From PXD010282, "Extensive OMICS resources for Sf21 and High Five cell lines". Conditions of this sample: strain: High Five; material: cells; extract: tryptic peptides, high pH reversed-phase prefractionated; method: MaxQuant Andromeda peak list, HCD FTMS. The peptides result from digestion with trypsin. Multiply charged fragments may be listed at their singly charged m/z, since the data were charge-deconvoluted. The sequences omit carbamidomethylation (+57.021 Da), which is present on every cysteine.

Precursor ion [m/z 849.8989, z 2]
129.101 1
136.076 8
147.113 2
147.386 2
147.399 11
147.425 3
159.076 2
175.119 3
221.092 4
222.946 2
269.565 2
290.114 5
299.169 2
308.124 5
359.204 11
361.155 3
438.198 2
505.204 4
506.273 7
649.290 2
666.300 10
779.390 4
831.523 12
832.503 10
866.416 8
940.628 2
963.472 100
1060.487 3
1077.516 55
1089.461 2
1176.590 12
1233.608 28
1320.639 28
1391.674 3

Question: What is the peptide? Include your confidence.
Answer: YGSASGVNPSICFPSR (prob. 0.99)

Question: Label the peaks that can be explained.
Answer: 175.119 y1, 359.204 y3, 506.273 y4, 666.300 y5, 779.390 y6, 866.416 y7, 963.472 y8, 1077.516 y9, 1176.590 y10, 1233.608 y11, 1320.639 y12, 1391.674 y13, 221.092 b2, 308.124 b3, 1060.487 y9-NH3, 290.114 b3-H2O, 361.155 b4-H2O, 505.204 b6-H2O, 159.076 int(SA), 136.076 Y immonium

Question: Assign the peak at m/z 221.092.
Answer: That peak, m/z 221.092, is b2: the first 2 residues (YG), charge 1+.